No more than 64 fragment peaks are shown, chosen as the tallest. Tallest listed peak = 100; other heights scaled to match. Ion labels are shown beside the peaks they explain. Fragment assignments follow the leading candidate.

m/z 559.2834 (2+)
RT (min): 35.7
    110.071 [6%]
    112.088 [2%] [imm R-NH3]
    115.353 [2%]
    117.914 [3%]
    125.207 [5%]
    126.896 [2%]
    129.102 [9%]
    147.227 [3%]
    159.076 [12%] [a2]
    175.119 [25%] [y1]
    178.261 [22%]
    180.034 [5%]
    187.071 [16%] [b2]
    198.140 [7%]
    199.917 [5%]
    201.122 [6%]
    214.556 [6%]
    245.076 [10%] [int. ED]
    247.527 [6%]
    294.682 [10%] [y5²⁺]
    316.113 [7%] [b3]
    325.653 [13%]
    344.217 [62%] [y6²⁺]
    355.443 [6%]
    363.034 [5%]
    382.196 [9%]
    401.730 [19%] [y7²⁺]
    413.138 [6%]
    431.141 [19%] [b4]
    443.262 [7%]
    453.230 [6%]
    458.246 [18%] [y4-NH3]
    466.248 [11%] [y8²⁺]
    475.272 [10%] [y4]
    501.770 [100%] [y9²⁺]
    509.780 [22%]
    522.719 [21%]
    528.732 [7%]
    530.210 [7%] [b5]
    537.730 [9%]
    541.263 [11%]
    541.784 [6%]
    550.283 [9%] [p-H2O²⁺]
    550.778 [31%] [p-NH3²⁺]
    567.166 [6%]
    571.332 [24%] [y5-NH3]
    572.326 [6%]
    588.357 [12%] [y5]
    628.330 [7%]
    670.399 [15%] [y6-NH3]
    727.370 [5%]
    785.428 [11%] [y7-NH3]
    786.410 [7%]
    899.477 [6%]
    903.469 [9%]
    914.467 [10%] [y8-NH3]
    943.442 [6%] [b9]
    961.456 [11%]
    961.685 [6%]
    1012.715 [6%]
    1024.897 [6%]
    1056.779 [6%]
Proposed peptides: {"DAEDVIGSRR": "99%"}
Precursor error: -0.1 ppm
Matched intensity: 60%
Cleavages seen: 7 of 9
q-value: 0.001
Source protein: Proliferation marker protein Ki-67 (MKI67, P46013)
Protein positions: 2894-2903
Protein's organism: Homo sapiens

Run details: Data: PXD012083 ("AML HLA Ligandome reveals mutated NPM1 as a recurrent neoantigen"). The specimen is from Homo sapiens. Experimental condition: clinical group: acute myeloid leukemia; extract: HLA-bound peptides (immunoprecipitation). The peptides under study were measured in the absence of a protease digestion step. These are HCD spectra.